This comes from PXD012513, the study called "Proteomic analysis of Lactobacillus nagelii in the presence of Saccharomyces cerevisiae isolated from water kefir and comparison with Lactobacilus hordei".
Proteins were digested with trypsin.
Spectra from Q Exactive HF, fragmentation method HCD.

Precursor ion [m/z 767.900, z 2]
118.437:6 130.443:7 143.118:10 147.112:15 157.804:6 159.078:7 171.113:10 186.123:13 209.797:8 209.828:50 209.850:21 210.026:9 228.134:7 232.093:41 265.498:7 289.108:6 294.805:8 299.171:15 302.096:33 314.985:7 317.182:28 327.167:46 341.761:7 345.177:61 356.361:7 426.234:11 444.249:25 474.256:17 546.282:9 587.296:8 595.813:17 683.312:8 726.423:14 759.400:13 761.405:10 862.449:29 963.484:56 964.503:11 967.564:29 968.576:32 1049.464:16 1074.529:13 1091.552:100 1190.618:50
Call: SGSIVQTTMRPTEK
Estimated probability: 99%
Could also be: -
Modified residues: none | Share of listed intensity explained: 60% | Cleavages seen: 8 of 13 | Observed mass: 1533.785 Da
What each peak is: y1 at 147.112, int VQ at 228.134, b3 at 232.093, a4 at 317.182, b4-H2O at 327.167, b4 at 345.177, b5-H2O at 426.234, b5 at 444.249, y4 at 474.256, y9++ at 546.282, y10-NH3++ at 587.296, y10++ at 595.813, y6 at 761.405, y7 at 862.449, y8 at 963.484, y9-NH3 at 1074.529, y9 at 1091.552, y10 at 1190.618